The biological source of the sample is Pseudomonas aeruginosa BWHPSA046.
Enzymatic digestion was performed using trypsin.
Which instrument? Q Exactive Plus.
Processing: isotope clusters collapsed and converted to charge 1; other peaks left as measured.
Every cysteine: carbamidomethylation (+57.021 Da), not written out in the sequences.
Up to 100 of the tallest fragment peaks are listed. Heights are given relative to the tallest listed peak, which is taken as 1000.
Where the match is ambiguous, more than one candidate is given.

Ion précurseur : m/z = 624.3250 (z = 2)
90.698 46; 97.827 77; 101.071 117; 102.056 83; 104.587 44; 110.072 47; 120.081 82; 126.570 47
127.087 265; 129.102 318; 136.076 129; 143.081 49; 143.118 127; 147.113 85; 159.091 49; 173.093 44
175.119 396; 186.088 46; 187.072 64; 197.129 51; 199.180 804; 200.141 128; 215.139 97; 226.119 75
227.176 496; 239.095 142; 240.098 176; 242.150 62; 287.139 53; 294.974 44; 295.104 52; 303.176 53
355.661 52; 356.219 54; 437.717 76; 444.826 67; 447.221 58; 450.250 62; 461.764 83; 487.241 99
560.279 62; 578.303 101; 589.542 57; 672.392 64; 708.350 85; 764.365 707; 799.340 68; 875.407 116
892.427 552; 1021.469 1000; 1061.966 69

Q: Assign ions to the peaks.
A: 175.119 [y1]; 303.176 [y2]; 450.250 [y3]; 578.303 [y4]; 764.365 [y6]; 892.427 [y7]; 1021.469 [y8]; 227.176 [b2]; 356.219 [b3]; 875.407 [y7-17]; 437.717 [y7-18^2+]; 199.180 [a2]; 186.088 [int QG]; 187.072 [int GE]; 101.071 [Imm-Q]; 102.056 [Imm-E]; 120.081 [Imm-F]

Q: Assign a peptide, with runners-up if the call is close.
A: LLEQGEQFQR (prob. 99%)